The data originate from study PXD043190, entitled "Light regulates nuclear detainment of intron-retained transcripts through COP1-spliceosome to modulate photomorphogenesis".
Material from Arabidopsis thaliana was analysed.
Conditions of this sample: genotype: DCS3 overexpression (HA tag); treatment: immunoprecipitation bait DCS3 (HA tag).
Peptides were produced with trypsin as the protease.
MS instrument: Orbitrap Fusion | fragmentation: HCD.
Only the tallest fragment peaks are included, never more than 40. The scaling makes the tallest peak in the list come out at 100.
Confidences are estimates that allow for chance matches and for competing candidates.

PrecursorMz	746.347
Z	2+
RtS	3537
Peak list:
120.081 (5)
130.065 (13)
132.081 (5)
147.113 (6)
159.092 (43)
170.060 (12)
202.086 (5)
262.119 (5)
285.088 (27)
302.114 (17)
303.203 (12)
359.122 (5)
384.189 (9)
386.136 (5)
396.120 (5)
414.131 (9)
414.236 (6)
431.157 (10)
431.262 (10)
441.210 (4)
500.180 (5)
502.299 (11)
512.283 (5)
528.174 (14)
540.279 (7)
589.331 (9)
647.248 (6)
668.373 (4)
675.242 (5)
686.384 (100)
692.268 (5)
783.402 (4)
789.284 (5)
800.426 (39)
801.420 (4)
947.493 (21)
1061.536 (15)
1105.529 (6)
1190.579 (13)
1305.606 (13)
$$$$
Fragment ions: 147.11 (y(1)+ +K), 303.20 (y(3)+ +GV), 431.26 (y(4)+ +Q), 502.30 (y(5)+ +A), 589.33 (y(6)+ +S), 686.38 (y(7)+ +P), 800.43 (y(8)+ +N), 947.49 (y(9)+ +F), 1061.54 (y(10)+ +N), 1190.58 (y(11)+ +E), 1305.61 (y(12)+ +D), 302.11 (b(2)+ +WD), 431.16 (b(3)+ +E), 692.27 (b(5)+ +NF), 414.24 (y(4)-NH3+), 668.37 (y(7)-H2O+), 783.40 (y(8)-NH3+), 528.17 (b(4)-NH3+), 675.24 (b(5)-NH3+), 789.28 (b(6)-NH3+), 262.12 (internal NF), 359.12 (internal DEN), 384.19 (internal PSAQ), 441.21 (internal PSAQG), 540.28 (internal PSAQGV), 120.08 (immonium F), 159.09 (immonium W)
Candidate: WDENFNPSAQGVK
Est. probability: 99%
Mods: none
Matched intensity: 79%
Backbone bonds with an ion: 11 of 12
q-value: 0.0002
Order not shown by the fragments: G11-V12